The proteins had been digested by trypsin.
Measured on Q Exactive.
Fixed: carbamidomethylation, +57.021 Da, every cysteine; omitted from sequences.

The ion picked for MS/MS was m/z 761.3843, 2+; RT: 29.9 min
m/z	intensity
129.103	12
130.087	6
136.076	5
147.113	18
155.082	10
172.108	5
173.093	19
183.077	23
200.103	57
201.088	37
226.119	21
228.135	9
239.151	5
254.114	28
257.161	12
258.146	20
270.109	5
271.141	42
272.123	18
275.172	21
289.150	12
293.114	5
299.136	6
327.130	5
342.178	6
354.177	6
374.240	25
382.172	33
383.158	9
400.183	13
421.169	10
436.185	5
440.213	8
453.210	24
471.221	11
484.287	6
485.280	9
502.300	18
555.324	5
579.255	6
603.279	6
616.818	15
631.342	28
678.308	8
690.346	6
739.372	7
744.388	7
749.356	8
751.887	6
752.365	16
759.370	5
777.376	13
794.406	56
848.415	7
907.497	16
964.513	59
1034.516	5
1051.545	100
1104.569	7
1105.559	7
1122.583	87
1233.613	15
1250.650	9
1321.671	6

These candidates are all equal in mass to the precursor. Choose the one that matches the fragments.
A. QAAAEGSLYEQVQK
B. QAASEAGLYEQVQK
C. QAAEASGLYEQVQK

Answer: C
The matched b and y ions number 12 for A, 10 for B and 14 for C.

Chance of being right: 99%
Fragment ions: 129.103 (y(1)-H2O+), 130.087 (y(1)-NH3+), 136.076 (imm. Y), 147.113 (y(1)+), 172.108 (a(2)+), 173.093 (int(AE-CO)), 183.077 (b(2)-NH3+), 200.103 (b(2)+), 201.088 (int(AE)), 228.135 (int(QV)), 254.114 (b(3)-NH3+), 257.161 (y(2)-H2O+), 258.146 (y(2)-NH3+), 271.141 (b(3)+), 272.123 (int(AAE)), 275.172 (y(2)+), 293.114 (int(YE)), 374.240 (y(3)+), 382.172 (b(4)-H2O+), 383.158 (b(4)-NH3+), 400.183 (b(4)+), 421.169 (int(YEQ)), 453.210 (b(5)-H2O+), 471.221 (b(5)+), 484.287 (y(4)-H2O+), 502.300 (y(4)+), 631.342 (y(5)+), 777.376 (y(6)-NH3+), 794.406 (y(6)+), 907.497 (y(7)+), 964.513 (y(8)+), 1034.516 (y(9)-NH3+), 1051.545 (y(9)+), 1104.569 (y(10)-H2O+), 1105.559 (y(10)-NH3+), 1122.583 (y(10)+), 1233.613 (y(11)-H2O+)